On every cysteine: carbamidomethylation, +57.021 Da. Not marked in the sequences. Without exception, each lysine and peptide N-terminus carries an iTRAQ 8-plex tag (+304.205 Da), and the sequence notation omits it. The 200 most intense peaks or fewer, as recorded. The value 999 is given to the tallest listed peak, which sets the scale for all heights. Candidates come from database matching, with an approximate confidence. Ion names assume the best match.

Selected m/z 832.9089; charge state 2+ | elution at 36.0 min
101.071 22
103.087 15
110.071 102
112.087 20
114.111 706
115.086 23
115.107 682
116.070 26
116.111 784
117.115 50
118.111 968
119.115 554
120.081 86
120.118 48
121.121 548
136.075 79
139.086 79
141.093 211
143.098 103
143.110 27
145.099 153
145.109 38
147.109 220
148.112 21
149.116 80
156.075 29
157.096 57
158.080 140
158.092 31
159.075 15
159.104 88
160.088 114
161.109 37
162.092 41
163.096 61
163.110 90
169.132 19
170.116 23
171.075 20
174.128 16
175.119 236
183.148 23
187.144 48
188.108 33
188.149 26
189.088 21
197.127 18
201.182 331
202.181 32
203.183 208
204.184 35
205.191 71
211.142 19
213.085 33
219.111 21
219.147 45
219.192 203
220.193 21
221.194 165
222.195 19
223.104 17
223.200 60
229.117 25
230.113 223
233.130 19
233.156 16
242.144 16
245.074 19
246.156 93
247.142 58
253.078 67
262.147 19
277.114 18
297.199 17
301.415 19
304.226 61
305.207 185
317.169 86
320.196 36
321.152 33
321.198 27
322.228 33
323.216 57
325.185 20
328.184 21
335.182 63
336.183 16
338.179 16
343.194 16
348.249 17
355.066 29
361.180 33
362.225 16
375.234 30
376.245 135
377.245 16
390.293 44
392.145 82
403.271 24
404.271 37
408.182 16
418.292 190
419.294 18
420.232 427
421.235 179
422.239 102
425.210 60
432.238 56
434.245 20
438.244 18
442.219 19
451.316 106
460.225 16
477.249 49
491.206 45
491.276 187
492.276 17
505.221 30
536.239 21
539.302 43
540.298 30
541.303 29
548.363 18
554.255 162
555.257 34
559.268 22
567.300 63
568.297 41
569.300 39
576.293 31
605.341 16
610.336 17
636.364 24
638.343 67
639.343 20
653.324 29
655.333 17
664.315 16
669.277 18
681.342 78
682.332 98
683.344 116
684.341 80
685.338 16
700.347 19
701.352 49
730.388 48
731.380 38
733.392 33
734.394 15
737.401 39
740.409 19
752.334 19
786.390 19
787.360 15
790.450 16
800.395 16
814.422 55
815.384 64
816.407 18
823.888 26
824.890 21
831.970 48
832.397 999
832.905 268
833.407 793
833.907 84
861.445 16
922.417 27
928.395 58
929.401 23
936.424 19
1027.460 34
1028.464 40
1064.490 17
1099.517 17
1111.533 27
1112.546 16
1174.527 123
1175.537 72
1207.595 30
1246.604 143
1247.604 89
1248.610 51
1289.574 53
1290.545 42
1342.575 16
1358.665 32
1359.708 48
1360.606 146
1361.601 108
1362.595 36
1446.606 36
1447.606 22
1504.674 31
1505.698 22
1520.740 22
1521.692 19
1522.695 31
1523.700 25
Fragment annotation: 175.119 -> y1 +R | 338.179 -> y2 +Y | 425.210 -> y3 +S | 554.255 -> y4 +E | 669.277 -> y5 +D | 928.395 -> y8 +STA | 1027.460 -> y9 +V | 1174.527 -> y10 +F | 1289.574 -> y11 +D | 376.245 -> b1 +A | 491.276 -> b2 +D | 638.343 -> b3 +F | 737.401 -> b4 +V | 1111.533 -> b8 | 158.092 -> y1-NH3 | 321.152 -> y2-NH3 | 408.182 -> y3-NH3 | 536.239 -> y4-H2O | 505.221 -> y9-H2O++ | 348.249 -> a1 | 610.336 -> a3 | 823.888 -> precursor-H2O++ | 832.905 -> precursor++ | 112.087 -> immonium R-NH3 | 136.075 -> immonium Y | 114.111 -> reporter | 115.107 -> reporter | 116.111 -> reporter | 117.115 -> reporter | 118.111 -> reporter | 119.115 -> reporter | 120.118 -> reporter | 121.121 -> reporter | 377.245 -> b1 isotope | 492.276 -> b2 isotope | 555.257 -> y4 isotope | 639.343 -> b3 isotope | 929.401 -> y8 isotope | 1028.464 -> y9 isotope | 1112.546 -> b8 isotope | 1175.537 -> y10 isotope
Call: ADFVSTADESYR
Confidence: very high
Alternative assignments: none
Modified residues: only the fixed ones
Elemental formula: C65[13C]7H109N18[15N]O26
Theoretical neutral mass: 1663.7996 Da
Explained intensity: 38%
Bond coverage: 9 of 11
From protein: Lethal(2) giant larvae protein-like protein (C7M84_014746, A0A3R7LXJ7)
Protein positions: 776-787
Taxon: Penaeus vannamei
Measured neutral mass: 1663.803 Da
Order not fixed by the main ion series: S5-A7

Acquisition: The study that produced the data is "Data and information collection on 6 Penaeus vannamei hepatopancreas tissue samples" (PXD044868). The biological material was derived from Penaeus vannamei. The sample: material: hepatopancreas; treatment: white spot syndrome virus infection; time: 12 h post infection. Digestion enzyme: trypsin. The instrument used was Q Exactive HF.